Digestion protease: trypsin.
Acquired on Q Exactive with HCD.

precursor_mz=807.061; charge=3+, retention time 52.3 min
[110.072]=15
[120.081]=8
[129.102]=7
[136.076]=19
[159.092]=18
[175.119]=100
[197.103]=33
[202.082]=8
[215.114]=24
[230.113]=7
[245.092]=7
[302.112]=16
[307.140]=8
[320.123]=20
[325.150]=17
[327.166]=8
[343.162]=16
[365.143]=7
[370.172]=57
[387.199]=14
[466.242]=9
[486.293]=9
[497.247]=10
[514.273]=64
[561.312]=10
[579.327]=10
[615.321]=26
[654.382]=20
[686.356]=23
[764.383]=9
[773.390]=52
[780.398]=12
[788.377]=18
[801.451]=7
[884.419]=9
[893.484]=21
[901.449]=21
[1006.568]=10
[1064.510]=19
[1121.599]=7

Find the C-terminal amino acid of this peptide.
R, arginine.

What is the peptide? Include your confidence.
LAGHSIGSGLLDSM[Oxidation]YQSATPNQR - 99%

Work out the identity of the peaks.
m/z 175.119: y1
m/z 514.273: y4
m/z 615.321: y5
m/z 686.356: y6
m/z 773.390: y7
m/z 387.199: y7++
m/z 901.449: y8
m/z 1064.510: y9
m/z 466.242: b5
m/z 579.327: b6
m/z 780.398: b9
m/z 893.484: b10
m/z 1006.568: b11
m/z 1121.599: b12
m/z 497.247: y4-NH3
m/z 884.419: y8-NH3
m/z 202.082: int. GSG
m/z 110.072: immonium H
m/z 136.076: immonium Y

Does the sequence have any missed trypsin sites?
None were missed.

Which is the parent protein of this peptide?
Protein penguin (peng, O61345), residues 247 to 269.